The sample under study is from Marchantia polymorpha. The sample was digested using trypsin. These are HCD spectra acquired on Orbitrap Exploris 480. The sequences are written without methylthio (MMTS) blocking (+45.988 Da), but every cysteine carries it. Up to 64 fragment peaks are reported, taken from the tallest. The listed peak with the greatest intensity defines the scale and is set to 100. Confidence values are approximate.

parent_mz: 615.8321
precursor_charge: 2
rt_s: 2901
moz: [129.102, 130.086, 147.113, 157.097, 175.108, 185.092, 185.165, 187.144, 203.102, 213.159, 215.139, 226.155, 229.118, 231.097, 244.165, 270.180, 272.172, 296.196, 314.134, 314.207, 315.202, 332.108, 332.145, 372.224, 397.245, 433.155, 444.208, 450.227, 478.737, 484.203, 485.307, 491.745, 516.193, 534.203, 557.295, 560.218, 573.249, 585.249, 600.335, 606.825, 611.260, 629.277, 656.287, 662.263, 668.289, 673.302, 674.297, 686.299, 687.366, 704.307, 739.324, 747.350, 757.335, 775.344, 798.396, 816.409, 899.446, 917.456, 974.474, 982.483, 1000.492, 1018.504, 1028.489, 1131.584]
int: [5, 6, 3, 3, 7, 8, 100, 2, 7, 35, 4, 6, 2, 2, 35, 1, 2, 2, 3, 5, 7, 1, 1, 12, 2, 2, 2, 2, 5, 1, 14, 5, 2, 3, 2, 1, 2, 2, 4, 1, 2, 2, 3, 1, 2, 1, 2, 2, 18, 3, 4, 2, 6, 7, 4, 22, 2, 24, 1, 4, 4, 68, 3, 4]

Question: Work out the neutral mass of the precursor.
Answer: Take the m/z, subtract 1.00728, multiply what remains by 2, and you get 1229.650 Da.

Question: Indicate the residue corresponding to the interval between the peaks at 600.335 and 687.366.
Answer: gap=87.031; residue=serine (S); residue mass=87.032

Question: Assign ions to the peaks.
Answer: 147.113 y1, 244.165 y2, 315.202 y3, 372.224 y4, 485.307 y5, 600.335 y6, 687.366 y7, 816.409 y8, 917.456 y9, 1018.504 y10, 1131.584 y11, 213.159 b2, 314.207 b3, 129.102 y1-H2O, 130.086 y1-NH3, 226.155 y2-H2O, 798.396 y8-H2O, 899.446 y9-H2O, 450.227 y9-H2O++, 1000.492 y10-H2O, 557.295 y11-H2O++, 296.196 b3-H2O, 397.245 b4-H2O, 185.165 a2, 606.825 p-H2O++, 175.108 internal-TT-CO, 185.092 internal-TT-H2O, 187.144 internal-IT-CO, 203.102 internal-TT, 215.139 internal-IT, 229.118 internal-DL, 231.097 internal-TE, 314.134 internal-TTE-H2O, 332.108 internal-ESD, 332.145 internal-TTE, 433.155 internal-TESD

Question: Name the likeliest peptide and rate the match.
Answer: {"VITTESDLGAPK": "99%"}